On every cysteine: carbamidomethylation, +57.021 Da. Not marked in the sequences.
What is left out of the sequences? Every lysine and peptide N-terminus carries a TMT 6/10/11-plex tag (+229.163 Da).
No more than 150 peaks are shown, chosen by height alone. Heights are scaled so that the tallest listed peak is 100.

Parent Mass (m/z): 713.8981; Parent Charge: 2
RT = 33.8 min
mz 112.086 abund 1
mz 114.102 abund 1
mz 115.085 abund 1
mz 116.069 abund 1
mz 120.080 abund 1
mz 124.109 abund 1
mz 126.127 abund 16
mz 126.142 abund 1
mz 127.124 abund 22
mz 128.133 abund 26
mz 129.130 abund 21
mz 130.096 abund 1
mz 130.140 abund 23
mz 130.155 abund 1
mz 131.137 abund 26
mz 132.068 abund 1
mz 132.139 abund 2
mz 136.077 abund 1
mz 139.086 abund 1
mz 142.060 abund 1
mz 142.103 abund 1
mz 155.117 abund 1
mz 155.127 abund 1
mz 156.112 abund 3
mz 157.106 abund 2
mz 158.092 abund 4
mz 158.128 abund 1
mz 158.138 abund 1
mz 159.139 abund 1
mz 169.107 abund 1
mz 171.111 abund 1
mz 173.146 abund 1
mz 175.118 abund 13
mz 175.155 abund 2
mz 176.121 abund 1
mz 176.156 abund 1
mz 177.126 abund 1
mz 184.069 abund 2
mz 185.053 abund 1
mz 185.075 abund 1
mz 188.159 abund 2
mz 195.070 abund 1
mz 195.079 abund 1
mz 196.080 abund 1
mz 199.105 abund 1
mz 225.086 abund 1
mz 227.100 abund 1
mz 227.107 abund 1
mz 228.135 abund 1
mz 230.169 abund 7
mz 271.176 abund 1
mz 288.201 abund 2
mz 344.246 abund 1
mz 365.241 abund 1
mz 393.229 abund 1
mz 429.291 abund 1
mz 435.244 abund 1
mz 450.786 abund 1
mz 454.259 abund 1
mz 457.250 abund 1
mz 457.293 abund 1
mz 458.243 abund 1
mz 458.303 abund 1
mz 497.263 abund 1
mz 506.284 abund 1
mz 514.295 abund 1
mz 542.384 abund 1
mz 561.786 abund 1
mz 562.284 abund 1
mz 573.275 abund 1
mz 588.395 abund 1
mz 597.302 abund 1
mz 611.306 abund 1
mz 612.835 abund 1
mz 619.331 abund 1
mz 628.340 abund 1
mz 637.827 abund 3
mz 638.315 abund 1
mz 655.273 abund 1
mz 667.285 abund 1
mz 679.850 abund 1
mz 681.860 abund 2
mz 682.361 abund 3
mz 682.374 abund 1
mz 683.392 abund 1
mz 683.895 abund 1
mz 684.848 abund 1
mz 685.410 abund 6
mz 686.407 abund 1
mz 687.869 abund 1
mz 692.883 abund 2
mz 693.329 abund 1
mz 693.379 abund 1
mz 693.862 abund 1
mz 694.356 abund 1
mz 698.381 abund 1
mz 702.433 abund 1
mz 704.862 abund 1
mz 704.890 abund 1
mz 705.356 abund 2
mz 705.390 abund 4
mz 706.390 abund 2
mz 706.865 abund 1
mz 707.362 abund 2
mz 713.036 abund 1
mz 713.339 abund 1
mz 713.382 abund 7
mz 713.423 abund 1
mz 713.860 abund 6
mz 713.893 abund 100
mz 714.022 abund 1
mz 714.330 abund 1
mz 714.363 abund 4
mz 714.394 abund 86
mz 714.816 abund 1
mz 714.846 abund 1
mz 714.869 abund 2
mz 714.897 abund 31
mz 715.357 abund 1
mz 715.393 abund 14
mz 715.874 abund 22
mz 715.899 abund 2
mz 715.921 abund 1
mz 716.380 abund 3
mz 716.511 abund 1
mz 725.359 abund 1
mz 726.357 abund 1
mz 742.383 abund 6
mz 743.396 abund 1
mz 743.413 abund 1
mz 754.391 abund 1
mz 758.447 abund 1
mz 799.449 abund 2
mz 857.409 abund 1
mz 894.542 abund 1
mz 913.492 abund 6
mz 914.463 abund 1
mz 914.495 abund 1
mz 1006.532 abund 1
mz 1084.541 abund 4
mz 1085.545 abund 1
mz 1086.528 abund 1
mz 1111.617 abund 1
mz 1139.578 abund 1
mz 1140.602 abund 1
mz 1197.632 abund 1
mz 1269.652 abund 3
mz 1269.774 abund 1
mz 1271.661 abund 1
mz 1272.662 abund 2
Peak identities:
- 112.086: immonium R-NH3
- 126.127: tag reporter
- 127.124: tag reporter
- 128.133: tag reporter
- 129.130: tag reporter
- 130.140: tag reporter
- 131.137: tag reporter
- 132.139: tag reporter 13C
- 158.092: y1-NH3
- 175.118: y1
- 176.121: y1 13C
- 230.169: intact tag
- 271.176: y2-NH3
- 288.201: y2
- 457.293: b2
- 497.263: y4-NH3
- 514.295: y4
- 542.384: a3
- 611.306: y5-NH3
- 628.340: y5
- 685.410: b4
- 686.407: b4 13C
- 704.890: parent-H2O 2+
- 705.390: parent-NH3 2+
- 713.893: parent 2+
- 725.359: y6-NH3
- 742.383: y6
- 799.449: b5
- 857.409: y7
- 913.492: b6
- 914.495: b6 13C
- 1084.541: y9
- 1085.545: y9 13C
- 1139.578: b8
Interpretation: LNLDNNPELR - 99%
Mods: only the fixed ones; Elemental formula: C58[13C]4H104N17[15N]O20; Theoretical neutral mass: 1425.7779 Da; Error: +2.6 ppm; Intensity explained: 53%; Bonds covered: 8 of 9; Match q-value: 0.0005; Measured neutral mass: 1425.782 Da; Order not shown by the fragments: P7-E8

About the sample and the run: Experimental condition: organism: Haematococcus pluvialis; material: extracellular vesicles from culture medium; treatment: high light (350 µmol/m2/s) and sodium acetate (45 mM) stress; extract: exosome protein extraction kit, tryptic peptides; method: TMT labelling, HPLC fractionation, LC-MS/MS. The protease here was trypsin.